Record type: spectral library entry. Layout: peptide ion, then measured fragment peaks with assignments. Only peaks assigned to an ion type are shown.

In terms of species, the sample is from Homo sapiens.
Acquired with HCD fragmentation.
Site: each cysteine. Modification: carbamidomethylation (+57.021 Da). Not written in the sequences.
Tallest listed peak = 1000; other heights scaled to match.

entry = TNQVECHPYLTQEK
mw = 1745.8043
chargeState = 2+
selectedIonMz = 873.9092
m/z  相対強度  帰属
110.07  104  imm. H
129.10  251  y1-18
130.09  137  y1-17
136.08  96  imm. Y
147.11  225  y1
216.10  447  b2
230.11  108  int. TQ
243.11  150  int. NQ
258.14  322  y2-18
261.12  109  int. PY
276.16  198  y2
298.10  117  int. CH
327.13  364  b3-17
344.16  825  b3
386.20  127  y3-18
387.19  227  y3-17
404.21  98  y3
426.20  117  b4-17
427.14  108  int. ECH
443.22  185  b4
505.26  460  y4
618.34  229  y5
757.85  101  y12-17^2+
781.41  132  y6
841.36  170  a7
860.45  100  y7-18
869.36  270  b7
878.46  1000  y7
1015.52  145  y8
1175.55  252  y9
1304.60  406  y10
1403.66  236  y11
END
Posterior probability: 99%

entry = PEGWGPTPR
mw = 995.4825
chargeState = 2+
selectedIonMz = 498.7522
m/z  相対強度  帰属
159.09  74  imm. W
175.12  197  y1
199.11  597  a2
227.10  375  b2
255.15  169  y2-17
272.17  151  y2
284.13  256  b3
442.21  231  int. WGPT
452.26  63  y4-18
470.28  218  y4
527.30  618  y5
713.38  179  y6
770.40  1000  y7
881.44  51  y8-18
899.45  547  y8
END
Posterior probability: 99%

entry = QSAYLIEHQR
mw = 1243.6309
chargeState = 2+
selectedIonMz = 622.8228
m/z  相対強度  帰属
136.08  763  imm. Y
175.12  218  y1
188.10  59  a2
198.09  231  b2-18
199.07  86  b2-17
216.10  177  b2
269.12  195  b3-18
286.15  72  y2-17
287.13  158  b3
303.18  200  y2
322.14  78  int. SAY
398.23  56  y6^2+
423.21  87  y3-17
432.19  165  b4-18
433.17  363  b4-17
440.24  629  y3
545.27  121  b5-18
546.26  136  b5-17
551.27  70  y4-18
569.28  849  y4
613.82  315  precursor-18^2+
665.34  70  y5-17
682.36  1000  y5
795.45  726  y6
958.51  398  y7
1029.55  401  y8
1116.58  106  y9
END
Posterior probability: 99%

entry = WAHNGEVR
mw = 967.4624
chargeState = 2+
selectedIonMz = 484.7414
m/z  相対強度  帰属
110.07  306  imm. H
159.09  223  imm. W
175.12  151  y1
209.11  100  int. AH
230.13  110  a2
252.11  82  int. HN
257.16  34  y2-17
258.13  58  b2
274.19  444  y2
347.67  80  y6-17^2+
356.18  1000  y6^2+
377.18  38  b3-18
391.70  254  y7^2+
395.19  140  b3
438.18  71  int. HNGE
460.26  237  y4
475.74  33  precursor-18^2+
476.23  429  precursor-17^2+
557.27  78  y5-17
574.30  663  y5
678.27  81  b6-17
695.29  43  b6
711.36  415  y6
782.40  207  y7
END
Posterior probability: 99%